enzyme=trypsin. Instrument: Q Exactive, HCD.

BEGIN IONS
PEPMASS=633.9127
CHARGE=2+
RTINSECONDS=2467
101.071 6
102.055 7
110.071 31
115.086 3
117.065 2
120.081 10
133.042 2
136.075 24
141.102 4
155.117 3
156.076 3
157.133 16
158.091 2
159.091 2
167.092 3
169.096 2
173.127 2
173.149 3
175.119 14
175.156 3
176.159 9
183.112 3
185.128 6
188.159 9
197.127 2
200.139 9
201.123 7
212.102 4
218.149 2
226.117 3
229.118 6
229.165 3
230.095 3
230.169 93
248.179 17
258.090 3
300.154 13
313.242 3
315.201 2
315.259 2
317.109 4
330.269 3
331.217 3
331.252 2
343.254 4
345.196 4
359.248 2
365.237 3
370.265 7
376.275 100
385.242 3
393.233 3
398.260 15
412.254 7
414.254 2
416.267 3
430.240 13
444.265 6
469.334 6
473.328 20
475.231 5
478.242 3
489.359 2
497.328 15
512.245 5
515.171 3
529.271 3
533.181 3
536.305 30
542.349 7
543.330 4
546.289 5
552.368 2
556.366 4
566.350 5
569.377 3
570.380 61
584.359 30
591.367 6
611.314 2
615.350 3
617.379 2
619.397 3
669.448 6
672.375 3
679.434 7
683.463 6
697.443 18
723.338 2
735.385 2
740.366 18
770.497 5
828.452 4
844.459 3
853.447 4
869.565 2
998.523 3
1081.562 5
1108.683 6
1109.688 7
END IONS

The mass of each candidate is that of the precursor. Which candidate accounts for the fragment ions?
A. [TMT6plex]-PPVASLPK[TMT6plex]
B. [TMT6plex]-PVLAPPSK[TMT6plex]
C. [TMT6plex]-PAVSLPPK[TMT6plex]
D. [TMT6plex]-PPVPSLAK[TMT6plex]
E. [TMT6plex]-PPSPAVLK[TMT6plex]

C, peptide [TMT6plex]-PAVSLPPK[TMT6plex]. Looking at matched b and y ions, we get 2 for A, 1 for B, 10 for C, 1 for D and 2 for E.

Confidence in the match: 99%
Fragment ions: {"whole tag": 230.169, "y1-NH3+": 359.248, "a2+": 370.265, "y1+": 376.275, "b2+": 398.260, "a3+": 469.334, "y2+": 473.328, "b3+": 497.328, "y3-H2O+": 552.368, "a4+": 556.366, "b4-H2O+": 566.350, "y3+": 570.380, "b4+": 584.359, "a5+": 669.448, "b5-H2O+": 679.434, "y4+": 683.463, "b5+": 697.443, "y5+": 770.497, "y6+": 869.565}